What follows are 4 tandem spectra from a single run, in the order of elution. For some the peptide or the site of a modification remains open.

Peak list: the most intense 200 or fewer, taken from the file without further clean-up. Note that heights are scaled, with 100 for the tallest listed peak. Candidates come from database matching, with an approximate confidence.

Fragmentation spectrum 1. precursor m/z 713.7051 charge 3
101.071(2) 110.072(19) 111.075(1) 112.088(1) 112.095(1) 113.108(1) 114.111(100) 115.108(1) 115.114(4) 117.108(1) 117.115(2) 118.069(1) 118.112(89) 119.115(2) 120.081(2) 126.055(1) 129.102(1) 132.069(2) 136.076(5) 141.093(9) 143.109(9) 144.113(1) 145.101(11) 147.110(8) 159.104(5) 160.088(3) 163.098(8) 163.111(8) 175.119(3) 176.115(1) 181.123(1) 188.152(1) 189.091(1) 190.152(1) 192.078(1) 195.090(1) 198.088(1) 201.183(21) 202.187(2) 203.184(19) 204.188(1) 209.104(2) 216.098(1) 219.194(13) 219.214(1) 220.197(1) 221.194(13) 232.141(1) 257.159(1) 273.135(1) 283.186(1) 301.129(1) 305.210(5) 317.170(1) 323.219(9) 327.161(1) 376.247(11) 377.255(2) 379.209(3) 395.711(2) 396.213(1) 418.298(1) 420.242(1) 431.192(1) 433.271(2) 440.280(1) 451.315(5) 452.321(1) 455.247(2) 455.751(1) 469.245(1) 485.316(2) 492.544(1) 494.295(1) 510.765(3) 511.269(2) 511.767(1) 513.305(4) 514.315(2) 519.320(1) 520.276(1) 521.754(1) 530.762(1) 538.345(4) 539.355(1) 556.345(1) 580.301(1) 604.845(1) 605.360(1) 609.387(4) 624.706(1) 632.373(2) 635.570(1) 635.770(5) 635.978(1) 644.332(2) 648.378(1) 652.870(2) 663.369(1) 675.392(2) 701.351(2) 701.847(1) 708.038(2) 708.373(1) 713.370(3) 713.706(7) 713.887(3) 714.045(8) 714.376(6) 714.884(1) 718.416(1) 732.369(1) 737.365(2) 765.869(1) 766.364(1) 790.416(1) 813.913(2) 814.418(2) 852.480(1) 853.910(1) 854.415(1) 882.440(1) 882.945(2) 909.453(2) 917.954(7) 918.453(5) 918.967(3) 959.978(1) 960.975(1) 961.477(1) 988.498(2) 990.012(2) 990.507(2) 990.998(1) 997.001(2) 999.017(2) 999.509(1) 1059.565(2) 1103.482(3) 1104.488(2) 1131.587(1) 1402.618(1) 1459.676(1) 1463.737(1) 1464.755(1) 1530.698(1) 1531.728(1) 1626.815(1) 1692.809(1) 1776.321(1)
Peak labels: -
Best hit: none found

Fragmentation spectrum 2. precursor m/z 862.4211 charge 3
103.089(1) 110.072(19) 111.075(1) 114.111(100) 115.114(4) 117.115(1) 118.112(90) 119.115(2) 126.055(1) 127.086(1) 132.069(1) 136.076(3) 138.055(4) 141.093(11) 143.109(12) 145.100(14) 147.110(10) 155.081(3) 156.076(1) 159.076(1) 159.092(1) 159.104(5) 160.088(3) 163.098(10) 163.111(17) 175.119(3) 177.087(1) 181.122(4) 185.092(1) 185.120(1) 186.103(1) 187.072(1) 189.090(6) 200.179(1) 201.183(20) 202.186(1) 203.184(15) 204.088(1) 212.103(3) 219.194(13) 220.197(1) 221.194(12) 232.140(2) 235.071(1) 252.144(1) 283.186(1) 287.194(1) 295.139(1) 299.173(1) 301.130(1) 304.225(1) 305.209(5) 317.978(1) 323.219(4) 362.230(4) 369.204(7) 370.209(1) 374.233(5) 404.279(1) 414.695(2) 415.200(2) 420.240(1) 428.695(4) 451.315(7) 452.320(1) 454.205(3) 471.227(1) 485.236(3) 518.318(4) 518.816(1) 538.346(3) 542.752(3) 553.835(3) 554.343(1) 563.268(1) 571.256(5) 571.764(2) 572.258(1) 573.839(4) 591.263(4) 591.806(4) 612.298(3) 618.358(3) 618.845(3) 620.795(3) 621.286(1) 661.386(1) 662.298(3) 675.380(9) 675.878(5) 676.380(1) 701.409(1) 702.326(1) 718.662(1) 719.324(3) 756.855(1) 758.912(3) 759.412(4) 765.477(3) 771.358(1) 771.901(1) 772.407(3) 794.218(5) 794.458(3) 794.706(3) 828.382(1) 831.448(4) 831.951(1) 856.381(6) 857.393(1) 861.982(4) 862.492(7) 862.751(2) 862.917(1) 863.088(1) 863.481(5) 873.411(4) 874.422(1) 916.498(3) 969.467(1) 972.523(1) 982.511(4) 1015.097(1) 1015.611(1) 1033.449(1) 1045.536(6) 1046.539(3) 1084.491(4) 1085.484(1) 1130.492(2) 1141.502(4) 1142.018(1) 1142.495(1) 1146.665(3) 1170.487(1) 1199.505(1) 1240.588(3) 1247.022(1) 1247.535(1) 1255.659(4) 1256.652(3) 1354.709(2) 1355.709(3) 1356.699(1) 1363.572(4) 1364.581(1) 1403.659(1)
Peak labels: y1 at 451.315 | y2 at 538.346 | y3 at 701.409 | y6 at 916.498 | y7 at 1045.536 | y8 2+ at 591.806 | b1 at 454.205 | b2 at 591.263 | b3 at 662.298 | b4 at 719.324 | b5 at 856.381 | b5 2+ at 428.695 | b6 at 969.467 | b6 2+ at 485.236 | b7 at 1084.491 | b7 2+ at 542.752 | b8 at 1141.502 | b8 2+ at 571.256 | b9 at 1240.588 | b9 2+ at 620.795 | b10 at 1403.659 | b10 2+ at 702.326 | a2 at 563.268 | a5 at 828.382 | imm H at 110.072 | imm Y at 136.076 | tag ion at 305.209 | reporter ion at 114.111 | reporter ion at 115.114 | reporter ion at 117.115 | reporter ion at 118.112 | reporter ion at 119.115 | imm H isotope at 111.075 | y1 isotope at 452.320 | y7 isotope at 1046.539 | b8 isotope at 1142.495
Best hit: [+304.2054]-C[+45.9877]HAGHLN[+0.9840]GVYHQ[+0.9840]GGTYSK[+304.2054]
Certainty: 0.90

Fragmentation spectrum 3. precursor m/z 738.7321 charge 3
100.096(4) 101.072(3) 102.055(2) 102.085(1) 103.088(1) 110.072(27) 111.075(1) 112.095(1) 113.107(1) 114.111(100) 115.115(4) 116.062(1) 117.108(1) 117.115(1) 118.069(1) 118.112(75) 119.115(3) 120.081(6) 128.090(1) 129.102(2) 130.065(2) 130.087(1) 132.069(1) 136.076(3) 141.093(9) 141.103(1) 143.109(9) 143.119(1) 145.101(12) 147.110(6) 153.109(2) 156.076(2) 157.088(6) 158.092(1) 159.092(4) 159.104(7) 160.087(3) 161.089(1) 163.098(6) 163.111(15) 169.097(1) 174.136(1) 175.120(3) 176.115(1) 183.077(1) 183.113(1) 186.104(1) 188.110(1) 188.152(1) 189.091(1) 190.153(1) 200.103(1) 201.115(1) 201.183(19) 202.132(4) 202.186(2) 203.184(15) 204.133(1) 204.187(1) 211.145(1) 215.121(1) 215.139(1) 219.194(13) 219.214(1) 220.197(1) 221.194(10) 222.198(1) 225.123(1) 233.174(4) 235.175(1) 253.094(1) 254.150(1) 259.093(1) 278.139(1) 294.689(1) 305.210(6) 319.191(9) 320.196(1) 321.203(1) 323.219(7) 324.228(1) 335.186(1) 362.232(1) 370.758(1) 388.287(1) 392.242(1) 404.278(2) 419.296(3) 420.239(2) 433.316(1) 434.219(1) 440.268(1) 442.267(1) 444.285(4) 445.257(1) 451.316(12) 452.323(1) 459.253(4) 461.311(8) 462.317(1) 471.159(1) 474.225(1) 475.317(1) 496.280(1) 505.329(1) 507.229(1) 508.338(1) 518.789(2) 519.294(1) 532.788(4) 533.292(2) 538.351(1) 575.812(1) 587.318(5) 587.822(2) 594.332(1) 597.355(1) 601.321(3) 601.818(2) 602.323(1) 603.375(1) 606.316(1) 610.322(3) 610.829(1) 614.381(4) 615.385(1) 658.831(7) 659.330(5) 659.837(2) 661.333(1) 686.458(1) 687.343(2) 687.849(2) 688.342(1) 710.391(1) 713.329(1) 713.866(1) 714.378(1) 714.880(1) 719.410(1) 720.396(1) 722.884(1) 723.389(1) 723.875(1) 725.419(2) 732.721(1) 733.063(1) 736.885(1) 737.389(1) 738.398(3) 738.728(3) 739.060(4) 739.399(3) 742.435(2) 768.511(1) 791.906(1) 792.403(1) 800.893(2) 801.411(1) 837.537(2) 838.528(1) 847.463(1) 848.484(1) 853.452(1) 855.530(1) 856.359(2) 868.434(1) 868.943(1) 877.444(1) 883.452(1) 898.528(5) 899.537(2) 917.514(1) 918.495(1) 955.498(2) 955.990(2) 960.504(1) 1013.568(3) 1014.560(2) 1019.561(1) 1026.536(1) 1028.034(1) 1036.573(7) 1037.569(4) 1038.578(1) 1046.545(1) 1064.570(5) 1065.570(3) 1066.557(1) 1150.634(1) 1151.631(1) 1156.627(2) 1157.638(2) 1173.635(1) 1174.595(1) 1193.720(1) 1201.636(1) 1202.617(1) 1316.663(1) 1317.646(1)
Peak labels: y1 at 451.316 | y2 at 614.381 | y3 at 742.435 | y5 at 898.528 | y6 at 1013.568 | y7 at 1150.634 | y7 2+ at 575.812 | y12 2+ at 877.444 | b1 at 461.311 | b4 at 768.511 | b5 at 917.514 | b5 2+ at 459.253 | b6 at 1064.570 | b6 2+ at 532.788 | b7 at 1201.636 | b7 2+ at 601.321 | b8 at 1316.663 | b8 2+ at 658.831 | b9 2+ at 687.343 | b10 2+ at 736.885 | b11 2+ at 800.893 | y2-NH3 at 597.355 | y3-NH3 at 725.419 | y12-NH3 2+ at 868.943 | b6-H2O at 1046.545 | b11-H2O 2+ at 791.906 | b11-NH3 2+ at 792.403 | a1 at 433.316 | a6 at 1036.573 | a7 at 1173.635 | parent-H2O 3+ at 732.721 | parent-NH3 3+ at 733.063 | parent 3+ at 738.728 | imm Q at 101.072 | imm H at 110.072 | imm Y at 136.076 | tag ion at 305.210 | reporter ion at 113.107 | reporter ion at 114.111 | reporter ion at 115.115 | reporter ion at 117.108 | reporter ion at 117.115 | reporter ion at 118.112 | reporter ion at 119.115 | imm H isotope at 111.075 | y1 isotope at 452.323 | b1 isotope at 462.317 | b6 2+ isotope at 533.292 | b7 2+ isotope at 601.818 | b7 2+ 2nd isotope at 602.323 | y2 isotope at 615.385 | b8 2+ isotope at 659.330 | b8 2+ 2nd isotope at 659.837 | b9 2+ isotope at 687.849 | b10 2+ isotope at 737.389 | parent 3+ isotope at 739.060 | parent 3+ 2nd isotope at 739.399 | y5 isotope at 899.537 | a6 isotope at 1037.569 | a6 2nd isotope at 1038.578 | b6 isotope at 1065.570 | y7 isotope at 1151.631
Best hit: [+304.2054]-RPPLC[+45.9877]FHN[+0.9840]GVQYK[+304.2054]
Certainty: 0.90

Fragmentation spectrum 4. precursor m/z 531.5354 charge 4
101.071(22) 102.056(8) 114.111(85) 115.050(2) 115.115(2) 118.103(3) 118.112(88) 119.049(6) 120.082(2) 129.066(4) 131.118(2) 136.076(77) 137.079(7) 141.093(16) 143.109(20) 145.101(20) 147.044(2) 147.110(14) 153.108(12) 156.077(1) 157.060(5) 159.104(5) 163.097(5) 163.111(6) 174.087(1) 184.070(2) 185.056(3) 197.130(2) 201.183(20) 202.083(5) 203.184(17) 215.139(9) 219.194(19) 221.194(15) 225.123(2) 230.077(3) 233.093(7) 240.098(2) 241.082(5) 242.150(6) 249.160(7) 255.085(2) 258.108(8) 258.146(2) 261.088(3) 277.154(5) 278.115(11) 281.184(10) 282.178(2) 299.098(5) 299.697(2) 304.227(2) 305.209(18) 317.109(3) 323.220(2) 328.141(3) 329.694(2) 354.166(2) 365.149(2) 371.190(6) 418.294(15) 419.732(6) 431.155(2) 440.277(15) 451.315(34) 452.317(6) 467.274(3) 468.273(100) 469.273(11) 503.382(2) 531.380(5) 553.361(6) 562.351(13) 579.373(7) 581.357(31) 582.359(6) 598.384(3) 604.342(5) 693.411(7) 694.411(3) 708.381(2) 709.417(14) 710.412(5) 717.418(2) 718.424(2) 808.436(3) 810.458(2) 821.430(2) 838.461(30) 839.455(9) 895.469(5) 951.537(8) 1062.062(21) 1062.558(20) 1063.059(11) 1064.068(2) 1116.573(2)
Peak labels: y1 at 451.315 | y2 at 579.373 | y3 at 693.411 | y4 at 808.436 | y5 at 895.469 | b1 at 468.273 | b2 at 581.357 | b3 at 709.417 | b4 at 838.461 | b5 at 951.537 | y2-NH3 at 562.351 | b4-NH3 at 821.430 | a1 at 440.277 | a2 at 553.361 | a4 at 810.458 | parent 2+ at 1062.062 | internal N[+0.9840]N at 230.077 | internal QE-H2O at 240.098 | internal LQ at 242.150 | internal IY-CO at 249.160 | internal QE at 258.108 | internal IY at 277.154 | internal NSN[+0.9840]-H2O at 299.098 | internal NSN[+0.9840] at 317.109 | internal LQE at 371.190 | imm Q at 101.071 | imm E at 102.056 | imm Y at 136.076 | tag ion at 305.209 | reporter ion at 114.111 | reporter ion at 115.115 | reporter ion at 118.103 | reporter ion at 118.112 | imm Y isotope at 137.079 | y1 isotope at 452.317 | b1 isotope at 469.273 | b2 isotope at 582.359 | y3 isotope at 694.411 | parent 2+ isotope at 1062.558 | parent 2+ 2nd isotope at 1063.059
Best hit: [+304.2054]-YLQEIYNSN[+0.9840]NQK[+304.2054]
Certainty: 0.80
Alternatives: [+304.2054]-YLQEIYNSNN[+0.9840]QK[+304.2054] (0.05); another sequence or form (0.15)

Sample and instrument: The study asks how obesity changes the protein cargo of circulating small extracellular vesicles (sEVs) and how this affects breast cancer. Plasma sEVs from C57BL/6 mice fed a high fat diet or a matched control diet (4 female and 4 male each) were profiled by iTRAQ 8-plex quantitative proteomics, with all groups pooled into one labelled mixture. Experimental condition: organism: Mus musculus; strain: C57BL/6; material: circulating small extracellular vesicles from blood; extract: ultracentrifugation-purified small extracellular vesicles, tryptic peptides; diet: control diet and high fat diet samples mixed (iTRAQ). Cleavage enzyme: trypsin. Instrument = Q Exactive.